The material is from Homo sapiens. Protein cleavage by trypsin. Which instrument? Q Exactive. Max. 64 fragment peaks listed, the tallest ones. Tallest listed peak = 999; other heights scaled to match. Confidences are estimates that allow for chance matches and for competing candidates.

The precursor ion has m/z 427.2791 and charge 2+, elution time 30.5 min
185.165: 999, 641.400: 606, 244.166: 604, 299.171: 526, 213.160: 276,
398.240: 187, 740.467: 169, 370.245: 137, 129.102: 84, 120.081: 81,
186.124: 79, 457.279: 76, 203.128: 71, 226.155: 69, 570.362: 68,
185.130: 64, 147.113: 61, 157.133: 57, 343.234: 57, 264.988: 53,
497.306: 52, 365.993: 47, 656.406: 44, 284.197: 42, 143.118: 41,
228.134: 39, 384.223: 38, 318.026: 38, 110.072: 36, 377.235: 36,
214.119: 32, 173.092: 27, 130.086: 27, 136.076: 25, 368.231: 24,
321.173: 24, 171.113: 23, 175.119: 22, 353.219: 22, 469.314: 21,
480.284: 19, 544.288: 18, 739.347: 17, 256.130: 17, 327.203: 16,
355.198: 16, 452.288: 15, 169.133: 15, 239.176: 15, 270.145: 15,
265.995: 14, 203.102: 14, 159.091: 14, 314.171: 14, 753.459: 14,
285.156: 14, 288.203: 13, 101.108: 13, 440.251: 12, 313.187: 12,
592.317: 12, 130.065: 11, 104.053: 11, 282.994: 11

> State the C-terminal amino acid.
K (lysine).

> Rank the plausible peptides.
1. VLAKPTPK: 0.85

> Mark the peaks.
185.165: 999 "a2", 641.400: 606 "y6", 244.166: 604 "y2", 299.171: 526 "?", 213.160: 276 "b2",
398.240: 187 "int. AKPT", 740.467: 169 "?", 370.245: 137 "?", 129.102: 84 "y1-H2O", 120.081: 81 "?",
186.124: 79 "?", 457.279: 76 "?", 203.128: 71 "?", 226.155: 69 "y2-H2O", 570.362: 68 "y5",
185.130: 64 "int. LA", 147.113: 61 "y1", 157.133: 57 "int. LA-CO", 343.234: 57 "?", 264.988: 53 "?",
497.306: 52 "?", 365.993: 47 "?", 656.406: 44 "?", 284.197: 42 "b3", 143.118: 41 "?",
228.134: 39 "?", 384.223: 38 "?", 318.026: 38 "?", 110.072: 36 "?", 377.235: 36 "?",
214.119: 32 "?", 173.092: 27 "?", 130.086: 27 "y1-NH3", 136.076: 25 "?", 368.231: 24 "?",
321.173: 24 "?", 171.113: 23 "?", 175.119: 22 "?", 353.219: 22 "?", 469.314: 21 "?",
480.284: 19 "?", 544.288: 18 "?", 739.347: 17 "?", 256.130: 17 "?", 327.203: 16 "y3-H2O",
355.198: 16 "?", 452.288: 15 "?", 169.133: 15 "?", 239.176: 15 "?", 270.145: 15 "?",
265.995: 14 "?", 203.102: 14 "?", 159.091: 14 "?", 314.171: 14 "?", 753.459: 14 "?",
285.156: 14 "?", 288.203: 13 "?", 101.108: 13 "K immonium", 440.251: 12 "?", 313.187: 12 "?",
592.317: 12 "?", 130.065: 11 "?", 104.053: 11 "?", 282.994: 11 "?"

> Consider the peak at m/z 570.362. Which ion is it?
The signal at m/z 570.362 is annotated y5: the last 5 residues (KPTPK), charge 1+.

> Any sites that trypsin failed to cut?
There are none.

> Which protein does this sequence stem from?
Proteoglycan 4 (PRG4, Q92954), residues 327 to 334.